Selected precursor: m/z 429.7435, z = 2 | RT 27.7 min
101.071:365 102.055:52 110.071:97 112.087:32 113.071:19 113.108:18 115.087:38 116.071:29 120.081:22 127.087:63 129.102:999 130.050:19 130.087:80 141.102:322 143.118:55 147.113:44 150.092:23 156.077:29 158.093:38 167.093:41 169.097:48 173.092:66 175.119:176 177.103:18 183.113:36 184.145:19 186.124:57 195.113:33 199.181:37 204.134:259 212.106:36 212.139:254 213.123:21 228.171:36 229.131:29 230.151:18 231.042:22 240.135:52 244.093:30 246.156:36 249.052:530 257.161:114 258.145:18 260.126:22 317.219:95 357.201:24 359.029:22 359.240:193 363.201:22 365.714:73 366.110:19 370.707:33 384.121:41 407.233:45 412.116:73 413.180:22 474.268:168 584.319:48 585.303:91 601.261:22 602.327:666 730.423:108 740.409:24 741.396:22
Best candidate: (+57.02)-AKQDLAR (confidence 85%); none of these (confidence 15%)
Mods: carbamidomethylation on the N-terminus
Monoisotopic mass: 857.4719 Da
Precursor error: +0.6 ppm
Explained intensity: 36%
Annotated peaks:
101.071	a1
112.087	immonium R-NH3
158.093	y1-NH3
175.119	y1
229.131	y2-NH3
240.135	b2-NH3
246.156	y2
257.161	b2
357.201	y6-NH3^2
359.240	y3
365.714	y6^2
474.268	y4
584.319	y5-H2O
585.303	y5-NH3
602.327	y5
730.423	y6

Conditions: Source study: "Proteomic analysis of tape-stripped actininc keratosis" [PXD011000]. Taxonomy: Homo sapiens. Sample details: material: skin stratum corneum (tape strip); clinical group: actinic keratosis lesion. Proteolysis was carried out with trypsin. Measured on Q Exactive (HCD).